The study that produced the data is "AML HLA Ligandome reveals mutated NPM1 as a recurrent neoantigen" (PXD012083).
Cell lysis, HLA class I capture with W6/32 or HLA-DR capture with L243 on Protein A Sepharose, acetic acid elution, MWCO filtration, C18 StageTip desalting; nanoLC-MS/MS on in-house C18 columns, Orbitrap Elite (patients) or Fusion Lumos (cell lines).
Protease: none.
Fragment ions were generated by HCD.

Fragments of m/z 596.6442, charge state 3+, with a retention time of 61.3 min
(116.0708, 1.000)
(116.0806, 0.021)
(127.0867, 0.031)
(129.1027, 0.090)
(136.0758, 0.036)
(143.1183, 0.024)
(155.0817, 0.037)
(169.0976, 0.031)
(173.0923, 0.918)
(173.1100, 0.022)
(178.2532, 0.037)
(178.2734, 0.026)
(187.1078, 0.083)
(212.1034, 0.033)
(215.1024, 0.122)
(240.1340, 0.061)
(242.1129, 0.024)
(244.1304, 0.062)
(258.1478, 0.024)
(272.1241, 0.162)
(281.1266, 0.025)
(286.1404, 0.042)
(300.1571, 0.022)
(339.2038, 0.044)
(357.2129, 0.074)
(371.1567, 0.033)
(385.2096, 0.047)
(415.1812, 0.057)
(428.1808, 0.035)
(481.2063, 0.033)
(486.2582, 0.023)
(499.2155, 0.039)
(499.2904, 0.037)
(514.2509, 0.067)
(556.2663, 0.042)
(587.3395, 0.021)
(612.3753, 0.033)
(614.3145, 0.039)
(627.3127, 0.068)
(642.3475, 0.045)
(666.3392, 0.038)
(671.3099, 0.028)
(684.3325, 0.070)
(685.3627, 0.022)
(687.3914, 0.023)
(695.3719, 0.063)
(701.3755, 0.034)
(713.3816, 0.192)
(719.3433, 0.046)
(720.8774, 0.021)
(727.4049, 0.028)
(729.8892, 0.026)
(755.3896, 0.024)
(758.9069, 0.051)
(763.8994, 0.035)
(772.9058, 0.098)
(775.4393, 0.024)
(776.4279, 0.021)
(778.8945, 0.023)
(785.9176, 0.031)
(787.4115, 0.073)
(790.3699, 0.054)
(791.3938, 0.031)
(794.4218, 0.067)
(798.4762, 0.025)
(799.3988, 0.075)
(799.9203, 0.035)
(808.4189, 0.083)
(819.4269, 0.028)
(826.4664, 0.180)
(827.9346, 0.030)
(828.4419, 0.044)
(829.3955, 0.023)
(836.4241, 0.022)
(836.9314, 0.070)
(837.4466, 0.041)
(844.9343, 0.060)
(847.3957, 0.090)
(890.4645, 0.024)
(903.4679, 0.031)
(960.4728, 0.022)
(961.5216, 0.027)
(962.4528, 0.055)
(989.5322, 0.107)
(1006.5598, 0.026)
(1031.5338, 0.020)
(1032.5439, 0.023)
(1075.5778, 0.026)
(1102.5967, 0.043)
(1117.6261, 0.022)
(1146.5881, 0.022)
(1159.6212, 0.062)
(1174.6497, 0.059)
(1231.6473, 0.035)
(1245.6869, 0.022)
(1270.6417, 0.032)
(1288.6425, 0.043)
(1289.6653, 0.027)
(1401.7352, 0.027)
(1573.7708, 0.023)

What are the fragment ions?
116.07 → y1
136.08 → immonium Y
155.08 → y2-H2O
173.09 → y2
187.11 → a2
212.10 → internal GPG
215.10 → b2
240.13 → internal EK-H2O
242.11 → internal PGS
244.13 → y3
258.15 → internal EK
272.12 → b3
286.14 → internal DGL
300.16 → internal GLE
357.21 → a4
371.16 → internal PGSE
385.21 → b4
415.18 → internal DGLE
486.26 → b9-H2O++
499.22 → y6-H2O
514.25 → b5
642.35 → b6
671.31 → y8
695.37 → b7-H2O
713.38 → b7
758.91 → y15++
763.90 → b15-H2O++
772.91 → b15++
778.89 → y16-NH3++
787.41 → y16++
798.48 → a8
799.40 → y9
799.92 → b16-NH3++
808.42 → b16++
826.47 → b8
827.93 → b17-H2O++
828.44 → b17-H2O++ iso1
836.42 → y17-NH3++
836.93 → b17++
844.93 → y17++
962.45 → y10
989.53 → b9
1117.63 → b10
1146.59 → y12
1174.65 → b11

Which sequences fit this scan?
VDGLEKAIYKGPGSEAGP, probability 99%

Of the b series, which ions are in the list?
b2, b3, b4, b5, b6, b7, b8, b9, b10, b11, b15, b16 and b17.

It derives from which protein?
Catechol O-methyltransferase (COMT, P21964), residues 254 to 271.

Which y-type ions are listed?
y1, y2, y3, y8, y9, y10, y12, y15, y16 and y17.

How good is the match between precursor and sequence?
Theoretical m/z 596.6440; mass error +0.4 ppm.